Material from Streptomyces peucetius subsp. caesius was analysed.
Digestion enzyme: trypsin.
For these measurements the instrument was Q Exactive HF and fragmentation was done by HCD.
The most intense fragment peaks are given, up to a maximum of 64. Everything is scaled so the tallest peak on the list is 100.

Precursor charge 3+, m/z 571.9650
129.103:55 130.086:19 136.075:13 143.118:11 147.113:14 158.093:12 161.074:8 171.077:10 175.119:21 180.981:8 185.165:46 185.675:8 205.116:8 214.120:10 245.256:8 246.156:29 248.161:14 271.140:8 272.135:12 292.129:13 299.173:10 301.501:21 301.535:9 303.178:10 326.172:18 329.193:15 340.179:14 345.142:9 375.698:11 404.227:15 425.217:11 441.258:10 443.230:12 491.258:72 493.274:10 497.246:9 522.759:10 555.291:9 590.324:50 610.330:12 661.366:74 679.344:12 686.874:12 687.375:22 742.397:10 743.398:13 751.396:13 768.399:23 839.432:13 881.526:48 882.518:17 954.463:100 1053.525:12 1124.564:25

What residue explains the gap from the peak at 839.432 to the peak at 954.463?
It works out to 115.031, which fits aspartate (D) (residue mass 115.027).

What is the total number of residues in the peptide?
17 residues long.

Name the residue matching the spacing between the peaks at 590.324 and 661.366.
Observed 71.042, residue mass 71.037, matched to alanine (A).

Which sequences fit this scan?
DRPQLSAADVAVSTAGR
Match probability: 90%

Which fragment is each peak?
954.463 [b9], 661.366 [y7], 491.258 [y5], 590.324 [y6], 1124.564 [b11], 768.399 [b7], 175.119 [y1], 404.227 [y4], 340.179 [b6-H2O++], 839.432 [b8], 743.398 [y8-NH3], 272.135 [b2], 610.330 [b5], 679.344 [b6-H2O], 1053.525 [b10], 158.093 [y1-NH3], 375.698 [b7-H2O++], 303.178 [y3], 497.246 [b4], 345.142 [int SAAD]

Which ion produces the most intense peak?
The identity of the m/z 954.463 peak is b9: the first 9 residues (DRPQLSAAD), charge 1+.